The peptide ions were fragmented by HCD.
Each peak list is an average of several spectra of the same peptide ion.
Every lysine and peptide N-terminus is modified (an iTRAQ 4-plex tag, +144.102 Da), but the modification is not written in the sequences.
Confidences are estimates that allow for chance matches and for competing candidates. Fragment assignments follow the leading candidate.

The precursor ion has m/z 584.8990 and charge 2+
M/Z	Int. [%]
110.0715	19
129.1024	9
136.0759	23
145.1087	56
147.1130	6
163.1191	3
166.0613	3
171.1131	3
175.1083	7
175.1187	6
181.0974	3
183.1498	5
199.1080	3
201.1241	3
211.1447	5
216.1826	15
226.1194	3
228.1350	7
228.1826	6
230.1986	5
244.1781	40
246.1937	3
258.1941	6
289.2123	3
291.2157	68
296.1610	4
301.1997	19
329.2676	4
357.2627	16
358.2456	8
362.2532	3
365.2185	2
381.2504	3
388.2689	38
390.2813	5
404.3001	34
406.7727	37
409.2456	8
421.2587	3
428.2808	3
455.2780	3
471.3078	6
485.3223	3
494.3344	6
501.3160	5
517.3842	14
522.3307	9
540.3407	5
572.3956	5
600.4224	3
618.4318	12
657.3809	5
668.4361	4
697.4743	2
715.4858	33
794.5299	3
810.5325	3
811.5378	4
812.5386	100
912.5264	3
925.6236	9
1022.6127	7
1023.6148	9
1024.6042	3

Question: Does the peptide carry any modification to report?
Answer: Nope.

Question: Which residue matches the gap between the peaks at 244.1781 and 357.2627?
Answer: Subtraction gives 113.0846, which matches the residue mass of leucine or isoleucine (L/I) (113.0841).

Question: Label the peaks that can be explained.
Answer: y_1 +K at 291.2157 | y_2 +L at 404.3001 | y_3 +L at 517.3842 | y_4 +T at 618.4318 | y_5 +P at 715.4858 | y_5++ at 358.2456 | y_6 +P at 812.5386 | y_6++ at 406.7727 | y_7 +I at 925.6236 | b_1 +V at 244.1781 | b_2 +I at 357.2627 | y_4-H2O at 600.4224 | y_5-H2O at 697.4743 | y_6-H2O at 794.5299 | a_1 at 216.1826 | a_2 at 329.2676 | int PT-CO at 171.1131 | int PT-H2O at 181.0974 | int IP-CO at 183.1498 | int PT at 199.1080 | int IP at 211.1447 | int PPT at 296.1610 | int IPPT at 409.2456 | int PPTLL at 522.3307 | tag ion at 145.1087

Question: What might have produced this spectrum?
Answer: VIPPTLLK (prob. 0.99)

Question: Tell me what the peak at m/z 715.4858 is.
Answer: Peak m/z 715.4858 -> y_5: the last 5 residues (PTLLK), charge 1+.

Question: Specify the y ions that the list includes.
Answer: y1, y2, y3, y4, y5, y6 and y7.

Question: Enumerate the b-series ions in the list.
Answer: b1 and b2.